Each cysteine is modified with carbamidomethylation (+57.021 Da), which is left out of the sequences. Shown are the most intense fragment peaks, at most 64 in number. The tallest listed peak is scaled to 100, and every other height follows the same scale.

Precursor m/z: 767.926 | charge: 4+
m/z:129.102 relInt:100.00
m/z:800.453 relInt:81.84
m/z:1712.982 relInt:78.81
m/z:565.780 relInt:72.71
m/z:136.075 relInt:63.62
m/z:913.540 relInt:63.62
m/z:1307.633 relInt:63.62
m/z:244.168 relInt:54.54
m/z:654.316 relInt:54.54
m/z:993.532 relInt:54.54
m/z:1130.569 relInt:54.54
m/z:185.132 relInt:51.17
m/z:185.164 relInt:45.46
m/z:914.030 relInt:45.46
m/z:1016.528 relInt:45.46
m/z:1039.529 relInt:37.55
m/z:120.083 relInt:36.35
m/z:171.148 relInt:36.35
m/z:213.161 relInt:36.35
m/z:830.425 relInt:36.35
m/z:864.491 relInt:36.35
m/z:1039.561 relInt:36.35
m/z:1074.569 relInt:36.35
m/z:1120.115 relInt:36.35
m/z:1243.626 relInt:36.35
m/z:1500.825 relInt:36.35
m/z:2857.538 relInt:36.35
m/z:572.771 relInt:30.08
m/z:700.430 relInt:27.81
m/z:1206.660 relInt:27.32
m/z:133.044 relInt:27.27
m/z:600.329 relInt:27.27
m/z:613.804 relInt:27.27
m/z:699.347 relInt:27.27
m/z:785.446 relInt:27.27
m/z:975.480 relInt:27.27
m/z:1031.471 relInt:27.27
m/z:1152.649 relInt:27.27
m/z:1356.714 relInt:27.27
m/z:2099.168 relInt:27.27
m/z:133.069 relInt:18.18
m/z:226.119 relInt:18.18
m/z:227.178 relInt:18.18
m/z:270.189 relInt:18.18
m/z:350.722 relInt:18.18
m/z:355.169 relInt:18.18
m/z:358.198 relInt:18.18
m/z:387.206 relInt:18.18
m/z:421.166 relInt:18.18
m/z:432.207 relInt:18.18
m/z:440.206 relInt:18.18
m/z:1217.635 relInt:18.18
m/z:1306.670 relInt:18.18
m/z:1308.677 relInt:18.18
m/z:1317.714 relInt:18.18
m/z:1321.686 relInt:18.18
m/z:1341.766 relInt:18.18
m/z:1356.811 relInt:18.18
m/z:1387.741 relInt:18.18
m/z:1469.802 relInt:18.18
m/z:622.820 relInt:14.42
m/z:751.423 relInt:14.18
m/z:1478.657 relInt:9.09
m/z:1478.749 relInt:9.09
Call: VISDKELANCLLIVLANKQDMSGAIKPK
Estimated confidence: high, 90%
Mods: only the fixed ones
Formula: C134H234N36O41S2
Calculated mass: 3067.6774 Da
Explained intensity: 44%
Bonds covered: 12 of 27
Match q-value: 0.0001
Residues whose order the peaks leave open: V1-I2, S3-L7, A8-N9, A16-K18, Q19-M21, S22-K26, P27-K28
Matched peaks: y2 = 244.168; y7 = 700.430; y7^2+ = 350.722; y10 = 1074.569; y13 = 1387.741; y14 = 1500.825; y15^2+ = 800.453; y16 = 1712.982; y17^2+ = 913.540; y19 = 2099.168; b2 = 213.161; b7 = 785.446; b10 = 1130.569; b10^2+ = 565.780; b11 = 1243.626; b12 = 1356.714; b13 = 1469.802; y1-H2O = 129.102; b11-NH3^2+ = 613.804; a2 = 185.164; internal CLL = 387.206; C(cam) immonium = 133.044

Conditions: Recorded for this sample: organism: Schwanniomyces etchellsii; strain: CECT 11406; material: yeast cells. The digest was prepared with trypsin. MS/MS acquired on TripleTOF 6600+.